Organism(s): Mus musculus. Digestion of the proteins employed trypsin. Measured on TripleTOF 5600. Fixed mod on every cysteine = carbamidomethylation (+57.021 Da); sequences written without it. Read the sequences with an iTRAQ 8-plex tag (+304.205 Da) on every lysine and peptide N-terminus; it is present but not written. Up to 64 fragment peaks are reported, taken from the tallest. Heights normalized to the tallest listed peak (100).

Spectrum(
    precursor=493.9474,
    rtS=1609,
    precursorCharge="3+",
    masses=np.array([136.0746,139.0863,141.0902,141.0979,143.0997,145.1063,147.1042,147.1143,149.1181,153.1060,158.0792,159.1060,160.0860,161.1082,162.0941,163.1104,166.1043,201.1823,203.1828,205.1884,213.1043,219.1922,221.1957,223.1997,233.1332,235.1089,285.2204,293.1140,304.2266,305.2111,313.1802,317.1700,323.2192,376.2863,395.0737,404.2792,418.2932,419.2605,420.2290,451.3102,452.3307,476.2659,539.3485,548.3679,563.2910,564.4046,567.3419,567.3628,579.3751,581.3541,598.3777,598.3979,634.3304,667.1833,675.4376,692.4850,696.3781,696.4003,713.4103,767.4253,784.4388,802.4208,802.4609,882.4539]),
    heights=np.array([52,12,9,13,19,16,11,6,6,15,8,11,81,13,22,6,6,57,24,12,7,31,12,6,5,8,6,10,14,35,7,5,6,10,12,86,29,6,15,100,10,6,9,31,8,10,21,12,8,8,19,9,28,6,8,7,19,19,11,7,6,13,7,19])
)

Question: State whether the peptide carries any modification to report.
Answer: No.

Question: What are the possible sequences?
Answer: VYEADFK, probability 99%

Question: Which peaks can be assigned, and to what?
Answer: 136.0746 is imm Y, 305.2111 is cleaved tag, 376.2863 is a1, 404.2792 is b1, 451.3102 is y1, 539.3485 is a2, 567.3419 is b2, 581.3541 is y2-17, 598.3777 is y2, 696.3781 is b3, 713.4103 is y3, 767.4253 is b4, 784.4388 is y4, 882.4539 is b5

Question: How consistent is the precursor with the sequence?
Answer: Theory gives m/z 493.9483; the error is then -1.8 ppm.